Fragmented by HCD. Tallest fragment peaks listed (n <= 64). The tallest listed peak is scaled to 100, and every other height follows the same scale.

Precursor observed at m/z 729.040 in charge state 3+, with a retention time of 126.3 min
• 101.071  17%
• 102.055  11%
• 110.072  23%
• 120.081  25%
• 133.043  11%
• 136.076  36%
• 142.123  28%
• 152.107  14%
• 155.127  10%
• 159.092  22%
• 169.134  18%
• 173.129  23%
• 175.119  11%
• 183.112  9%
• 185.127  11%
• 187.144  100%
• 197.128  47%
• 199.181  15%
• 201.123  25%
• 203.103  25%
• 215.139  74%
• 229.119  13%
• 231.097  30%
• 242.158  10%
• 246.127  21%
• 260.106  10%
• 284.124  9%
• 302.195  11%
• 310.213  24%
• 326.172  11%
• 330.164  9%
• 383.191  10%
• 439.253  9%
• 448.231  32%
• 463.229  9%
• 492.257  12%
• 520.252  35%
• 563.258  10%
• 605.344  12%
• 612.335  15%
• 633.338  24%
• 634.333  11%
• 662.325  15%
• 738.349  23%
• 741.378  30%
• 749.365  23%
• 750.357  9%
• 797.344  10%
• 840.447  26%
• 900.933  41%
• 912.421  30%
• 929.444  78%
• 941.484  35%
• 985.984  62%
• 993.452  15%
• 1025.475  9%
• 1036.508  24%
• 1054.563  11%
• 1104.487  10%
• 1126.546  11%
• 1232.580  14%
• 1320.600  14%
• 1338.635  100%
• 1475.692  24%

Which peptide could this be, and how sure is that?
LTLGPEVHPDTIYSVDWSR, probability 99%

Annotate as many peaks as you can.
- 102.055: imm E
- 110.072: imm H
- 136.076: imm Y
- 159.092: imm W
- 175.119: y1
- 187.144: a2
- 197.128: b2-H2O
- 201.123: EV-CO internal
- 215.139: b2
- 229.119: EV internal
- 284.124: GPE internal
- 310.213: b3-H2O
- 326.172: PEV internal
- 330.164: DTI internal
- 383.191: GPEV internal
- 448.231: y3
- 463.229: PEVH internal
- 563.258: y4
- 662.325: y5
- 738.349: y12(2+)
- 749.365: y6
- 900.933: y15(2+)
- 912.421: y7
- 929.444: y16(2+)
- 985.984: y17(2+)
- 1036.508: y18(2+)
- 1126.546: y9
- 1338.635: y11
- 1475.692: y12

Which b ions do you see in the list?
b2.

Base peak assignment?
At m/z 187.144 the ion is a2, which denotes the first 2 residues (LT), charge 1+, minus CO.

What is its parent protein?
Coronin-1A (CORO1A, P31146), residues 168 to 186.

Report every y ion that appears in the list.
y1, y3, y4, y5, y6, y7, y9, y11, y12, y15, y16, y17 and y18.